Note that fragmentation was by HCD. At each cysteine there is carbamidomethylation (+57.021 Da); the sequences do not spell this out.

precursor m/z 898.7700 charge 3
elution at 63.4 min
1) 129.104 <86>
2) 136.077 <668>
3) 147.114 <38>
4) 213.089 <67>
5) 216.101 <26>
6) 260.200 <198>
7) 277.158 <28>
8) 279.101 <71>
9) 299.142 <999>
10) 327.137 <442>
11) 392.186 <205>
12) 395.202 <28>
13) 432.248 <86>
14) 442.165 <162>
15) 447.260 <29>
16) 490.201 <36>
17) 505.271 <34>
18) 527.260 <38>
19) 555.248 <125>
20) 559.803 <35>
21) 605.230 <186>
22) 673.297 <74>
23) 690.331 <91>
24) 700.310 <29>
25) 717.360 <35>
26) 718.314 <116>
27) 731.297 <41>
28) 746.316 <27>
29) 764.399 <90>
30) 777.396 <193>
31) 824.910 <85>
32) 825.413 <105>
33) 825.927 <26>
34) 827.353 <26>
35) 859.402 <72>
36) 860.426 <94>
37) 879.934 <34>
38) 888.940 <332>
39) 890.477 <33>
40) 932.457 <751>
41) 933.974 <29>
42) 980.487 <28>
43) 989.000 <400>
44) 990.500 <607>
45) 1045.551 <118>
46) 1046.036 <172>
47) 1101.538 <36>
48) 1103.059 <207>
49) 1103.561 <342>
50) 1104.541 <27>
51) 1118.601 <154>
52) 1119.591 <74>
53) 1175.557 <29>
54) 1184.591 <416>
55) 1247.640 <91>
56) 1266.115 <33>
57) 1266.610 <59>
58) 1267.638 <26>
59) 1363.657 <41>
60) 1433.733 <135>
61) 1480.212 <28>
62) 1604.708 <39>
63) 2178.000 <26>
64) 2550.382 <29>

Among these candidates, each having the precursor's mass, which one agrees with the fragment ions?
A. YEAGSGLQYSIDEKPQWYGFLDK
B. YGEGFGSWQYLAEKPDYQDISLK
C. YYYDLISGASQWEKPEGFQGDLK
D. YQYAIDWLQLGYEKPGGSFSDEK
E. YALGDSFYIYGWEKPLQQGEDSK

Choose C, YYYDLISGASQWEKPEGFQGDLK.

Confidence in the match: high
Assigned peaks:
a2: 299.14
y17++: 932.46
imm Y: 136.08
y9: 990.50
b2: 327.14
y21++: 1184.59
y18++: 989.00
y20++ isotope: 1103.56
y16++: 888.94
y20++: 1103.06
int. YDL: 392.19
y2: 260.20
b4: 605.23
int. YYD: 442.17
y10: 1118.60
y12: 1433.73
int. YYDL: 555.25
y19++: 1045.55
b5: 718.31
y14++ isotope: 825.41
y15++: 860.43
y11: 1247.64
y7: 764.40
y4: 432.25
y1-H2O: 129.10
y14++: 824.91
int. YD: 279.10
y22++ isotope: 1266.61
y1: 147.11
b3: 490.20
y12++: 717.36
y10++: 559.80
int. YDLI: 505.27
y16-H2O++: 879.93
y22++: 1266.12
b5-H2O: 700.31
y18-NH3++: 980.49
int. SQ: 216.10